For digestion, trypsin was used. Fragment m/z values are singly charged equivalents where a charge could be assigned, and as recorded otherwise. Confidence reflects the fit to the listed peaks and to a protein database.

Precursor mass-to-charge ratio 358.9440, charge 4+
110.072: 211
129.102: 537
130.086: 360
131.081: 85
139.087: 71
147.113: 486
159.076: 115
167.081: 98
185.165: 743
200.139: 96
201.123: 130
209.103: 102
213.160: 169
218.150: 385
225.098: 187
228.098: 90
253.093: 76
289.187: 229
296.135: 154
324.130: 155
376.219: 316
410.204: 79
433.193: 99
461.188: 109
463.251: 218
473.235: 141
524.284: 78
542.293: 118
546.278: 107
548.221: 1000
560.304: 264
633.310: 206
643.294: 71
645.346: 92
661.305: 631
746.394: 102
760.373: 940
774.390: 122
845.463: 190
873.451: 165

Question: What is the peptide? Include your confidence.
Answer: VISHAHDLPSSAAK
Confidence in the match: 99%

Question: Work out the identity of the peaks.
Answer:
m/z 147.113: y1
m/z 218.150: y2
m/z 289.187: y3
m/z 376.219: y4
m/z 463.251: y5
m/z 560.304: y6
m/z 213.160: b2
m/z 645.346: b6
m/z 760.373: b7
m/z 873.451: b8
m/z 129.102: y1-H2O
m/z 130.086: y1-NH3
m/z 200.139: y2-H2O
m/z 201.123: y2-NH3
m/z 542.293: y6-H2O
m/z 185.165: a2
m/z 845.463: a8
m/z 131.081: internal SA-CO
m/z 159.076: internal SA
m/z 209.103: internal HA
m/z 225.098: internal SH
m/z 253.093: internal HD
m/z 296.135: internal SHA
m/z 324.130: internal AHD
m/z 433.193: internal SHAH
m/z 461.188: internal HAHD
m/z 110.072: immonium H

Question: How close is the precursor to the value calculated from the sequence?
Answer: Calculation gives m/z 358.9440, hence an error of -0.1 ppm.